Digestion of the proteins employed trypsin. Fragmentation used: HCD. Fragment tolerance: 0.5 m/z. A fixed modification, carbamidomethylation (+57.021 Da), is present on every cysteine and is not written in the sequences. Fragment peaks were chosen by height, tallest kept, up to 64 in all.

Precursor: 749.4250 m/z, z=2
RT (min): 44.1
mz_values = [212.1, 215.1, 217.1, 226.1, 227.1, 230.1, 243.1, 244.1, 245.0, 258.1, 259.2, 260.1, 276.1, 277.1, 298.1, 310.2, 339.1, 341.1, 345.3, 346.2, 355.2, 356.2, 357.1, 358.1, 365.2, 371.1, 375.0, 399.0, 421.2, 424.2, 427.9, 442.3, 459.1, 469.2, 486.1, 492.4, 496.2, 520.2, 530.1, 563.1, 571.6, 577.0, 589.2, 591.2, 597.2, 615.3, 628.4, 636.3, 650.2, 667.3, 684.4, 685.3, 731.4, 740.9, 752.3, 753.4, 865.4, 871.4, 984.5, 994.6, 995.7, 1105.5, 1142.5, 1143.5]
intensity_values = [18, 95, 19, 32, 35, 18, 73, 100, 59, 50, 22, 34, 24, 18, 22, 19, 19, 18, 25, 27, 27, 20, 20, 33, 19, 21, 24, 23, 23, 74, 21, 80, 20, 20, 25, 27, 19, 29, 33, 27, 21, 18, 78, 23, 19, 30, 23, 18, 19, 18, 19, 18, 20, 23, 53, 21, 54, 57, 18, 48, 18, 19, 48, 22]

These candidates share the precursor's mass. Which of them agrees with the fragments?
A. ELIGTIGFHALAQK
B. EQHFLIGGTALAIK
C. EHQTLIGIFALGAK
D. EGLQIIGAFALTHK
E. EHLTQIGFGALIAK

A, i.e. ELIGTIGFHALAQK.

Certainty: very strong, 99%
Matched peaks: 215.1 a2, 243.1 b2, 871.4 y8, 1142.5 y11, 530.1 y5, 346.2 y3, 486.1 a5, 628.4 y12^2, 1143.5 y11 isotope, 459.1 y4, 684.4 b7, 496.2 b5-18, 650.2 y6-17, 667.3 y6, 984.5 y9